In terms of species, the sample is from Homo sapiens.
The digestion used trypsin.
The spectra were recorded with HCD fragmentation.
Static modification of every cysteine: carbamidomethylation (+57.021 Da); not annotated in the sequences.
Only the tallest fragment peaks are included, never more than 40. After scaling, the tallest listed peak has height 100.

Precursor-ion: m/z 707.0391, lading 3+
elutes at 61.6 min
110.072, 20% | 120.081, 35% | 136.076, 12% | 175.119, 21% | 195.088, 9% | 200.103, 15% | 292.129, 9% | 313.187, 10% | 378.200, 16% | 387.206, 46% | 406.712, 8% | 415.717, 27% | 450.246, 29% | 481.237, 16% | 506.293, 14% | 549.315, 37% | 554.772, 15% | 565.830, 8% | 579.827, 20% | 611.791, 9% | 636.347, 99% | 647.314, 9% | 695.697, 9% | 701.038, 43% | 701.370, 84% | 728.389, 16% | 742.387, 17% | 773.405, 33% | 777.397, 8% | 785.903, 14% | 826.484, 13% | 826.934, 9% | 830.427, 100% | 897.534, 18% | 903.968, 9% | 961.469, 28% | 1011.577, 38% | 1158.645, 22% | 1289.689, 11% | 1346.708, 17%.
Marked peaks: 830.43 is y7, 636.35 is y5, 701.37 is p-NH3 3+, 387.21 is y6 2+, 701.04 is p-H2O 3+, 1011.58 is b10, 549.32 is y4, 120.08 is imm F, 773.41 is y6, 450.25 is y3, 961.47 is y8, 415.72 is y7 2+, 1158.65 is b11, 175.12 is y1, 579.83 is b11 2+, 110.07 is imm H, 897.53 is b9, 1346.71 is b13, 742.39 is b14 2+, 481.24 is y8 2+, 378.20 is y6-H2O 2+, 200.10 is b3, 554.77 is y9 2+, 506.29 is b10 2+, 785.90 is b15 2+, 1289.69 is b12, 313.19 is b4, 903.97 is y15 2+, 611.79 is y10 2+, 195.09 is internal-GH, 647.31 is y11 2+, 406.71 is y7-H2O 2+, 777.40 is b15-NH3 2+
Sequence: GAALIRMLANFMGHSVFQR (99%)
Modifications: none
Monoisotopic mass: 2118.0979 Da
Error: -1.1 ppm
Cleavages seen: 12 of 18
Organism: Homo sapiens
Observed mass: 2118.095 Da